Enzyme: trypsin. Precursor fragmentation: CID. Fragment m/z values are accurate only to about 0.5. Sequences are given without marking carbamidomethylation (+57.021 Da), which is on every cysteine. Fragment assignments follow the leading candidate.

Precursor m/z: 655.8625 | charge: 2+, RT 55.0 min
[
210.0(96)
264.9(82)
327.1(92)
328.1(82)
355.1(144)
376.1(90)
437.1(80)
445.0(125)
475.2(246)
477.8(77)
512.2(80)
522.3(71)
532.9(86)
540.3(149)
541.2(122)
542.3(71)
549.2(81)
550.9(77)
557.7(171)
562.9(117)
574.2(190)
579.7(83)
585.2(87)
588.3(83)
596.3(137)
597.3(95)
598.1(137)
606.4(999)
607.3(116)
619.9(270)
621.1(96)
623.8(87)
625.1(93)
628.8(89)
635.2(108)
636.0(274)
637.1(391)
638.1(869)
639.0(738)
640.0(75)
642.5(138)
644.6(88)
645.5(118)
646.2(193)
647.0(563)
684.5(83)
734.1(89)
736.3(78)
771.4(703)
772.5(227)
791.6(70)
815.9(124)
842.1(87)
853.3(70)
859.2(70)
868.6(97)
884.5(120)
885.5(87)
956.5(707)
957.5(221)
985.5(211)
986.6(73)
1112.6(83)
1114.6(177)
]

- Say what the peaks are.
  771.4 y7
884.5 y8 +L
985.5 y9 +T
1114.6 y10 +E
606.4 y11(2+) +P
540.3 b5
637.1 b6 +P
522.3 b5-18
512.2 a5
647.0 precursor-18(2+)
772.5 y7+i
885.5 y8+i
986.6 y9+i

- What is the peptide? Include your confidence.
  VPETLPEEVLGK
Estimated confidence: 99%